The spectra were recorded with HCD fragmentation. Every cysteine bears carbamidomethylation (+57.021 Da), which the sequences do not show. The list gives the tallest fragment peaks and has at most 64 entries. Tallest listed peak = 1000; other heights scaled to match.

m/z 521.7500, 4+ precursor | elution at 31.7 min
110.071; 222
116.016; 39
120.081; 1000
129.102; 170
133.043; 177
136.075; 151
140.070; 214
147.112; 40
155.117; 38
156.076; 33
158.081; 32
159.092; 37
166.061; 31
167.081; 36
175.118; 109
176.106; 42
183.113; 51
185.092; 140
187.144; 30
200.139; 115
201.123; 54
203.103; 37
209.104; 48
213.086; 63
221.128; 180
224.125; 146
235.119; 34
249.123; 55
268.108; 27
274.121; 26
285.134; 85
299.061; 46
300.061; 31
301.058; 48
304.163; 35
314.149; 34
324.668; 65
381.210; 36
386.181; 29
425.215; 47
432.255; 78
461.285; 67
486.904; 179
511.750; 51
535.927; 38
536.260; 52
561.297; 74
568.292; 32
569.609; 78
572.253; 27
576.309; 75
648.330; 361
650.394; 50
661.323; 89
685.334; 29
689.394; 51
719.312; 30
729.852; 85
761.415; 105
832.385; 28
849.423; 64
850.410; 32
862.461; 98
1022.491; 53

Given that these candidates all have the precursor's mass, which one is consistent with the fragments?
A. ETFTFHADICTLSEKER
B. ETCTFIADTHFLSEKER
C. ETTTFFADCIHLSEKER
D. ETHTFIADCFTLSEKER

A: ETFTFHADICTLSEKER. Matched ions (b and y): 17 for A, 8 for B, 8 for C and 9 for D.

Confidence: 0.99
Identified fragments: 110.071 imm. H, 120.081 imm. F, 133.043 imm. C(cam), 175.118 y1, 183.113 internal LS-H2O, 201.123 internal LS, 203.103 a2, 209.104 internal HA, 213.086 b2-H2O, 221.128 internal TF-CO, 249.123 internal TF, 274.121 internal IC, 285.134 internal FH, 304.163 y2, 324.668 y5++, 381.210 y6++, 386.181 internal TFH, 432.255 y3, 486.904 y12+++, 511.750 y8++, 535.927 y13+++, 536.260 y13+++ isotope, 561.297 y4, 568.292 y9++, 569.609 y14+++, 648.330 y5, 661.323 y11++, 729.852 y12++, 761.415 y6, 862.461 y7, 1022.491 y8